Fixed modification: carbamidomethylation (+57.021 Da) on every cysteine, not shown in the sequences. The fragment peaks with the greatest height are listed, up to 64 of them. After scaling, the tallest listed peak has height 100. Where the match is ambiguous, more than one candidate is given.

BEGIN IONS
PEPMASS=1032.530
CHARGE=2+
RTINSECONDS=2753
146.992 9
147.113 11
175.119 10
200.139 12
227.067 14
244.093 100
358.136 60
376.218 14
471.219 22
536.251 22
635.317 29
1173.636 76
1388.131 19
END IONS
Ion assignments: 147.11: y1 | 200.14: y2-18 | 227.07: b2-17 | 244.09: b2 | 358.14: b3 | 376.22: y4 | 471.22: b4 | 536.25: y5 | 635.32: y6 | 1173.64: y11
Best hit: DQNIEYKPSQIIVCTGAK, probability 0.90
Formula: C89H146N24O30S
Share of listed intensity explained: 90%
Bonds covered: 8 of 17
Species: Bacillus subtilis
Neutral mass: 2063.045 Da

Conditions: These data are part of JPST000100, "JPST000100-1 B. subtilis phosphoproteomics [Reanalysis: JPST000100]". The sample derives from Bacillus subtilis. The sample: extract: phosphopeptide enrichment. The peptides come from proteins digested with trypsin. Instrument used: TripleTOF 5600.